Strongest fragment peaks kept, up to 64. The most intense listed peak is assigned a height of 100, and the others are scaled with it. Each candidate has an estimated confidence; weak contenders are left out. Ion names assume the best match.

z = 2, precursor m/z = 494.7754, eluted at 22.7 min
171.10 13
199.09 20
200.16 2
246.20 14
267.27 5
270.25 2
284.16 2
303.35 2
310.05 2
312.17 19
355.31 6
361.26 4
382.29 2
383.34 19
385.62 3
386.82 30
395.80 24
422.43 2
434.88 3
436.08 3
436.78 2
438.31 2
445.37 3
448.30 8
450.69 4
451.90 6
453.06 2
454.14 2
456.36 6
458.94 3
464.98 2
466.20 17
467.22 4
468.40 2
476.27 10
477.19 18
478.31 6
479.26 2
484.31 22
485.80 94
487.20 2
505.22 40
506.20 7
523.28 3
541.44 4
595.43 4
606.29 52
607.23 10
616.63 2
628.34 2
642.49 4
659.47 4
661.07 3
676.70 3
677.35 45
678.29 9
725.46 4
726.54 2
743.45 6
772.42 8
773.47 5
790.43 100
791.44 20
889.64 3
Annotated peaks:
246.20 y2 +AR
361.26 y3 +D
448.30 y4 +S
505.22 y5 +G
606.29 y6 +T
677.35 y7 +A
790.43 y8 +I
395.80 y8++
889.64 y9 +V
445.37 y9++
199.09 b2 +VV
312.17 b3 +I
383.34 b4 +A
484.31 b5 +T
541.44 b6 +G
628.34 b7 +S
743.45 b8 +D
487.20 y5-H2O
772.42 y8-H2O
386.82 y8-H2O++
523.28 b6-H2O
725.46 b8-H2O
171.10 a2
284.16 a3
355.31 a4
456.36 a5
485.80 prec-H2O++
506.20 y5 13C
607.23 y6 13C
678.29 y7 13C
726.54 b8-H2O 13C
791.44 y8 13C
Ranked matches:
1. VVIATGSDAR (almost certain, 99%)
Monoisotopic mass: 987.5349 Da | Precursor error: +1.4 ppm | Matched intensity: 82% | Observed mass: 987.536 Da

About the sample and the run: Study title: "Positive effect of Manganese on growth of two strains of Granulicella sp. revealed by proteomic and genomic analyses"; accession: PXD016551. The sample was prepared from Granulicella sp. The digesting enzyme was trypsin. The peptide ions were fragmented by CID; the mass spectrometer was LTQ Orbitrap Velos. Fragment masses are of low resolution, good to about 0.5 m/z.